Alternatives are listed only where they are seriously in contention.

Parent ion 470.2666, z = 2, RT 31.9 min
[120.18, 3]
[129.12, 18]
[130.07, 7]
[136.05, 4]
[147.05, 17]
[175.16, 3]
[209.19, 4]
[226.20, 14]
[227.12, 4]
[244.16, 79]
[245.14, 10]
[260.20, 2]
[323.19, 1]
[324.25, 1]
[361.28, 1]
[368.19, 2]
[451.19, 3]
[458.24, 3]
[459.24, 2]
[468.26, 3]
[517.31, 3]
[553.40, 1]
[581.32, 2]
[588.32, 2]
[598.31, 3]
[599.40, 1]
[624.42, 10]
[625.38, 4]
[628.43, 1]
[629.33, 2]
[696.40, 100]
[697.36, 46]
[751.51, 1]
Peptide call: QPDIKNPK
Match confidence: secure
Elemental formula: C41H70N12O13
Monoisotopic mass: 938.5185 Da
Mass error: +0.1 ppm
Cleavages seen: 3 of 7
Labelled peaks:
- 147.05: y1
- 244.16: y2
- 226.20: b2
- 696.40: b6
- 129.12: y1-H2O
- 468.26: y4-H2O
- 209.19: b2-NH3
- 697.36: b6 M+1

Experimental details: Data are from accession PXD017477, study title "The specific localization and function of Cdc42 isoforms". This sample is of Homo sapiens origin. Experimental condition: strain: HEK; material: cell lysate; extract: GFP-Trap immunoprecipitation, on-bead trypsin/LysC digest; time: 2 days after transfection. Digestion enzyme: trypsin. Acquired on Orbitrap Fusion with HCD. Fragment tolerance: 0.5 m/z.